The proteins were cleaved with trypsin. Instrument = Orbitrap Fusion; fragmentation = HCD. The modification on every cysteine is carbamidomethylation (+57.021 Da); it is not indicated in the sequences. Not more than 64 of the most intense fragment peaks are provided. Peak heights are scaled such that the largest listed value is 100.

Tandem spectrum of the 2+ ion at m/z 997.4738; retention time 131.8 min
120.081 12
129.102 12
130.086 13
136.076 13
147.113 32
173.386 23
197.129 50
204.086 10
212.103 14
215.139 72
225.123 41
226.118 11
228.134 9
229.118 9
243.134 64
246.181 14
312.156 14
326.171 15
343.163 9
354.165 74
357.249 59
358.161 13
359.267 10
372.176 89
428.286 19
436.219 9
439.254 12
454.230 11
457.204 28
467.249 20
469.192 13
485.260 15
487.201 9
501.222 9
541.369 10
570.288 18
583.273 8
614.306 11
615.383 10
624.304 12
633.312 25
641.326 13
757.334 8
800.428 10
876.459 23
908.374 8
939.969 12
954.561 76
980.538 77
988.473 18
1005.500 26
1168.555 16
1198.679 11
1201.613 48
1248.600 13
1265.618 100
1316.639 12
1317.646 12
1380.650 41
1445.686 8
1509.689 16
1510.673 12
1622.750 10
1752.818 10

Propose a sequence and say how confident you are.
EIELEDPYENM[+15.9949]GAQLVK
Assignment confidence: high, 99%

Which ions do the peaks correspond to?
y11 (1265.618), b3 (372.176), b3-H2O (354.165), a2 (215.139), b2 (243.134), y11-CH4SO (1201.613), y12 (1380.650), b2-H2O (225.123), y1 (147.113), y9 (1005.500), y11²⁺ (633.312), y8 (876.459), b4-H2O (467.249), prec-H2O²⁺ (988.473), y10 (1168.555), y13 (1509.689), b4 (485.260), y2 (246.181), int LED (358.161), y1-NH3 (130.086), Y immonium (136.076), y11-NH3 (1248.600), y12-CH4SO isotope (1317.646), y1-H2O (129.102), y11-H2O²⁺ (624.304), y12-CH4SO (1316.639), b5 (614.306), y3 (359.267), y6 (615.383), int ELED (487.201), y13-CH4SO (1445.686)

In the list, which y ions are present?
y1, y2, y3, y6, y8, y9, y10, y11, y12 and y13.

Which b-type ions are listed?
b2, b3, b4 and b5.